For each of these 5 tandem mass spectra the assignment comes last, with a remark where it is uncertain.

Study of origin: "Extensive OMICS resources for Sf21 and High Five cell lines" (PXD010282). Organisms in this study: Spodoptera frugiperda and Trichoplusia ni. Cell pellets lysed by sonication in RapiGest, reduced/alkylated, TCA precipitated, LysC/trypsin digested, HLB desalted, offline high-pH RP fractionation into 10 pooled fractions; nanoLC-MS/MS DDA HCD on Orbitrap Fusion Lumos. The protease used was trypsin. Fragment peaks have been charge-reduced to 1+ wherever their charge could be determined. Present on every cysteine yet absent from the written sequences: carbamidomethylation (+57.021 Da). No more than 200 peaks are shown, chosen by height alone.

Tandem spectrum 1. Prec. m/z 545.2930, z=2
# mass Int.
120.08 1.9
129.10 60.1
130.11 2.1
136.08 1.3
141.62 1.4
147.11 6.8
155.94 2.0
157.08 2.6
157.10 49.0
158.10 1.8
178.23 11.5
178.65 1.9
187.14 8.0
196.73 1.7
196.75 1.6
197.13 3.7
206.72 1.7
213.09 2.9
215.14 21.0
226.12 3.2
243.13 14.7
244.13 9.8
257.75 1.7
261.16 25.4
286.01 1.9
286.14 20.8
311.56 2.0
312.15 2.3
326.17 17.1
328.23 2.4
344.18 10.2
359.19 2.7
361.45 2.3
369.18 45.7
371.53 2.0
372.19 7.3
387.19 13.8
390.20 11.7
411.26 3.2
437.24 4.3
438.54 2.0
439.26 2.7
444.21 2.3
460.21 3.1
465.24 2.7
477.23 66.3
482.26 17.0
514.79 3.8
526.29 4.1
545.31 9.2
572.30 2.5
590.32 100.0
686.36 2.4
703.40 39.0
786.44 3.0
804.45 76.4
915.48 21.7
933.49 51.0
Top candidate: [Carbamyl]-LETIISENK (confidence 0.90)
Mods: carbamylation on the N-terminus; Precursor error: +0.1 ppm; Share of listed intensity explained: 88%; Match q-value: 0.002; Protein's organism: Trichoplusia ni; Measured neutral mass: 1088.571 Da
Labelled peaks: [(129.10, "a1+"), (130.11, "a1+ iso1"), (147.11, "y1+"), (157.10, "b1+"), (158.10, "b1+ iso1"), (187.14, "int. TI-CO"), (197.13, "int. TI-H2O"), (215.14, "int. TI"), (244.13, "y2-NH3+"), (261.16, "y2+"), (286.14, "b2+"), (326.17, "int. ETI-H2O"), (344.18, "int. ETI"), (359.19, "a3+"), (369.18, "b3-H2O+"), (372.19, "y3-H2O+"), (387.19, "b3+"), (390.20, "y3+"), (444.21, "int. ISEN"), (460.21, "y4-NH3+"), (477.23, "y4+"), (482.26, "b4-H2O+"), (572.30, "y5-H2O+"), (590.32, "y5+"), (703.40, "y6+"), (786.44, "y7-H2O+"), (804.45, "y7+"), (915.48, "y8-H2O+"), (933.49, "y8+")]

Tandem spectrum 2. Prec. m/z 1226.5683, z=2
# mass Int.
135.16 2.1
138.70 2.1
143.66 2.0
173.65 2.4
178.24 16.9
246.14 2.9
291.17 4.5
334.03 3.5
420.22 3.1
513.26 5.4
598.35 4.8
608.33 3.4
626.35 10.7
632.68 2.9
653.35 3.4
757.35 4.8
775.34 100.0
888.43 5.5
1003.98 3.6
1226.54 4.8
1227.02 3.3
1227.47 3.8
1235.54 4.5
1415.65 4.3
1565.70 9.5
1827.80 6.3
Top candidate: SPLTNIMMSELSEMIPEEEGSK (confidence 0.90)
Mods: none; Precursor error: +0.1 ppm; Share of listed intensity explained: 67%; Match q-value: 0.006; Measured neutral mass: 2451.122 Da
Labelled peaks: [(291.17, "y3+"), (513.26, "b5+"), (598.35, "a6+"), (608.33, "b6-H2O+"), (626.35, "b6+"), (757.35, "y7-H2O+"), (775.34, "y7+"), (888.43, "b8+"), (1235.54, "y11+"), (1415.65, "b13-H2O+")]

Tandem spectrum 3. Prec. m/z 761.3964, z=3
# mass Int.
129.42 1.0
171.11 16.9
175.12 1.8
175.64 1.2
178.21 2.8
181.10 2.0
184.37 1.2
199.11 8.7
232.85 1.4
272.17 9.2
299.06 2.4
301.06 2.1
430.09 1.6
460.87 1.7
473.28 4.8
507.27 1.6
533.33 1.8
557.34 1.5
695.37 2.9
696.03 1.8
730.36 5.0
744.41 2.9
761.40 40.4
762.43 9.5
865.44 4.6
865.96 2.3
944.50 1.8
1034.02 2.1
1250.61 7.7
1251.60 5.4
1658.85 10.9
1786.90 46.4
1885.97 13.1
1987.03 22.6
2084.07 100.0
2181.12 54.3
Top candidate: TPPTVGATVGVASTPSDRDANLR (confidence 0.90)
Mods: none; Precursor error: +0.5 ppm; Share of listed intensity explained: 83%; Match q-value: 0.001; Protein's organism: Trichoplusia ni; Measured neutral mass: 2281.167 Da
Labelled peaks: [(171.11, "a2+"), (175.12, "y1+"), (181.10, "b2-H2O+"), (199.11, "b2+"), (473.28, "y4+"), (744.41, "y6+"), (761.40, "precursor+++"), (865.44, "y17++"), (1034.02, "y21-NH3++"), (1658.85, "y16+"), (1786.90, "y18+"), (1885.97, "y19+"), (1987.03, "y20+"), (2084.07, "y21+"), (2181.12, "y22+")]

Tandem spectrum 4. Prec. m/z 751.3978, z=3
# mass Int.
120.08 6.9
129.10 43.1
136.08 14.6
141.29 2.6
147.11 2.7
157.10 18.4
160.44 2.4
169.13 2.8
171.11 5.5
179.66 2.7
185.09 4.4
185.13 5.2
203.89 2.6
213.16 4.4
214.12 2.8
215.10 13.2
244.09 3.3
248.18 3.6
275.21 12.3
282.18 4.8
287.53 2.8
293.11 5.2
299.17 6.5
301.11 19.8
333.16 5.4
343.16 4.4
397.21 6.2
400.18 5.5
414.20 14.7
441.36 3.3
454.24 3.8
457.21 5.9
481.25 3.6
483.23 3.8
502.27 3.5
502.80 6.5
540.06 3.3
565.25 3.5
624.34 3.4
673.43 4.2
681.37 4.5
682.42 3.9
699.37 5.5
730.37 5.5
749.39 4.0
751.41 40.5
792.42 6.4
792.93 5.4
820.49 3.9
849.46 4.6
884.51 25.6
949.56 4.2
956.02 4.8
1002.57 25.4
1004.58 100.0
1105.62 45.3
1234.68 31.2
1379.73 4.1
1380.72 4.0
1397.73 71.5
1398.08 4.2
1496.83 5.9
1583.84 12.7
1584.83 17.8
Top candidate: [Carbamyl]-LGQDVLSVYETPSFGLLDKK (confidence 0.70)
Measured neutral mass: 2251.172 Da
Labelled peaks: [(120.08, "imm(F)"), (129.10, "a1+"), (136.08, "imm(Y)"), (147.11, "y1+"), (157.10, "b1+"), (171.11, "int. GL"), (185.09, "int. PS"), (213.16, "int. VL"), (214.12, "b2+"), (215.10, "int. DV"), (244.09, "int. QD"), (275.21, "y2+"), (293.11, "int. YE"), (301.11, "int. GQD"), (343.16, "int. QDV"), (400.18, "int. GQDV"), (457.21, "b4+"), (502.80, "y9++"), (673.43, "y6+"), (699.37, "y12++"), (792.42, "y14++"), (820.49, "y7+"), (956.02, "y17++"), (1004.58, "y9+"), (1105.62, "y10+"), (1234.68, "y11+"), (1379.73, "y12-H2O+"), (1397.73, "y12+"), (1496.83, "y13+"), (1583.84, "y14+")]

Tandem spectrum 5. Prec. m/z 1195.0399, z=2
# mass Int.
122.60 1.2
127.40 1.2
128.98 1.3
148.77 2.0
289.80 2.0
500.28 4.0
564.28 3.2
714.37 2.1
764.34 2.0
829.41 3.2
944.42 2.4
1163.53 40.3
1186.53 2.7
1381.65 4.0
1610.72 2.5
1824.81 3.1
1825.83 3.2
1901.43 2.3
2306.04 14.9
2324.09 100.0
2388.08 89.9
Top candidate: ELLTTMGDRFTDDDVDEM[Oxidation]LR isolated at M+1 (confidence 0.60)
Measured neutral mass: 2388.065 Da (M+1 peak)
Labelled peaks: [(500.28, "y4-CH4SO+"), (564.28, "y4+"), (764.34, "y12++"), (829.41, "y7-CH4SO+"), (1610.72, "b14+"), (1824.81, "b16+"), (1825.83, "b16+ iso1"), (2388.08, "precursor+")]